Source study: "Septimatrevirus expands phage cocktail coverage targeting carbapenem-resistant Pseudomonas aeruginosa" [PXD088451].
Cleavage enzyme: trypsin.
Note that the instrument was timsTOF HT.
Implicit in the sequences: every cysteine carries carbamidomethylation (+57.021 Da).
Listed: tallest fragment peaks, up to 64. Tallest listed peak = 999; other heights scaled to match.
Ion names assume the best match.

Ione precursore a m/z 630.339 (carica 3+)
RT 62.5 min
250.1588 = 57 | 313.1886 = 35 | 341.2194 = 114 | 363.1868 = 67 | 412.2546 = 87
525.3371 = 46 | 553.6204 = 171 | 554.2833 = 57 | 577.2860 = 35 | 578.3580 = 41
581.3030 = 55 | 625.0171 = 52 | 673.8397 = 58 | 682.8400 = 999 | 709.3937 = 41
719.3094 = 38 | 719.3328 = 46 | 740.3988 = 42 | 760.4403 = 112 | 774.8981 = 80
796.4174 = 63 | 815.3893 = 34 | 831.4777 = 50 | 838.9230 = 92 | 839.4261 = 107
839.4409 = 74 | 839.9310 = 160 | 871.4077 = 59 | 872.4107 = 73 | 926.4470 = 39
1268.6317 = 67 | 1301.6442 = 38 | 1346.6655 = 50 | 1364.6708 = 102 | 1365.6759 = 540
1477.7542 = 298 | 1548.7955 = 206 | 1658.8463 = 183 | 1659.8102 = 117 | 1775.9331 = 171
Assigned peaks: [(682.84, "y12^2"), (1477.75, "y13"), (1548.80, "y14"), (1658.85, "y15-18"), (1775.93, "y16"), (839.93, "y15^2 13C2"), (1659.81, "y15-17"), (341.22, "b3"), (839.43, "y15^2 13C"), (1364.67, "y12"), (838.92, "y15^2"), (412.25, "b4"), (774.90, "y14^2"), (363.19, "y3"), (796.42, "y7"), (673.84, "y12-18^2"), (1346.67, "y12-18"), (525.34, "b5"), (709.39, "y6"), (313.19, "int QAI"), (577.29, "y10^2")]
Interpretation: IVQAIPNEVESFAKDTK
Match confidence: confident
Molecular formula: C84H137N21O28
Matched intensity: 65%
Bonds covered: 9 of 16
Measured neutral mass: 1887.995 Da
Order not fixed by the main ion series: P6-N7, E8-E10, F12-K14, D15-K17